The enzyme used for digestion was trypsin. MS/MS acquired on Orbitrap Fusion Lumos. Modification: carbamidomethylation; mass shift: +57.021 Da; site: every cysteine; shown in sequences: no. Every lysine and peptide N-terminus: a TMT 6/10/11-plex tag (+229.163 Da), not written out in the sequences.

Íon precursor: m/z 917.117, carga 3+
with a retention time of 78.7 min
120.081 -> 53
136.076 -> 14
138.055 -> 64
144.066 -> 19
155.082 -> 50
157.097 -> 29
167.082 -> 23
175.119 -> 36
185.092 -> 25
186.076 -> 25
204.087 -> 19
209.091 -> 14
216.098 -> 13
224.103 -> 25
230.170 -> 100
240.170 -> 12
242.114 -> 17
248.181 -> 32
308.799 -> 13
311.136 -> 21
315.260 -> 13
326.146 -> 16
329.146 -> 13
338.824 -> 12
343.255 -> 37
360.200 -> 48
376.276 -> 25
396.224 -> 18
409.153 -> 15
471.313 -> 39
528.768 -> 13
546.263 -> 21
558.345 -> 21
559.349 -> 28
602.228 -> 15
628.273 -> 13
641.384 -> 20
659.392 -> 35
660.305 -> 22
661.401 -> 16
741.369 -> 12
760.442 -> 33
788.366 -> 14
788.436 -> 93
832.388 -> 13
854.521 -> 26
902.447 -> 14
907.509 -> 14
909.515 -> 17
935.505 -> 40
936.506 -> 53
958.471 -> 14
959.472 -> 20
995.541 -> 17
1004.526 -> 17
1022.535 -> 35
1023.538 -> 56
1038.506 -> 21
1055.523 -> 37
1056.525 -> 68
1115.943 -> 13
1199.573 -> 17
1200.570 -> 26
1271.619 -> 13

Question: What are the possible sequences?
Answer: LQSTEFSPSGSEAGSPGLQNGEGQR [99%]

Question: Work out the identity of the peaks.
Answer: whole tag at 230.170, b5 at 788.436, F immonium at 120.081, y3 at 360.200, b6 at 935.505, b2 at 471.313, y10 at 1055.523, b1 at 343.255, y1 at 175.119, b4 at 659.392, b7 at 1022.535, a5 at 760.442, int. PSG-H2O at 224.103, y6 at 660.305, y10-NH3 at 1038.506, b3 at 558.345, y5 at 546.263, b4-H2O at 641.384, int. PGLQ at 396.224, int. PSG at 242.114, b7-H2O at 1004.526, y12 at 1199.573, y7 at 788.366, y9 at 958.471, a6 at 907.509, a1 at 315.260, int. AGS at 216.098, int. SPSG at 329.146